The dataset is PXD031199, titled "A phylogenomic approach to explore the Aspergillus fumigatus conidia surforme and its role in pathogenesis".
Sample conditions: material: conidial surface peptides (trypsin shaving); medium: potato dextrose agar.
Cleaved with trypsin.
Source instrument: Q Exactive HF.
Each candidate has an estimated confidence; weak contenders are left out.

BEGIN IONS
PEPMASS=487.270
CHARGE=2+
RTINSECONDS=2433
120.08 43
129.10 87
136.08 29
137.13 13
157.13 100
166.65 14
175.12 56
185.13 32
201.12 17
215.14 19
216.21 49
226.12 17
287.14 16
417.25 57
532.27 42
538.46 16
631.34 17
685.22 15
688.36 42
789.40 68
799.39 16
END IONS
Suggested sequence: ALTGVDLER
How sure: 99%
Other possibilities: none in contention
Mods: none | Theoretical neutral mass: 972.5240 Da | Bonds covered: 6 of 8 | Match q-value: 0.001 | Observed mass: 972.525 Da | Residues whose order the peaks leave open: A1-L2, L7-E8
Fragment ions: 157.13: a2+, 175.12: y1+, 185.13: b2+, 287.14: y2-NH3+, 417.25: y3+, 532.27: y4+, 631.34: y5+, 688.36: y6+, 789.40: y7+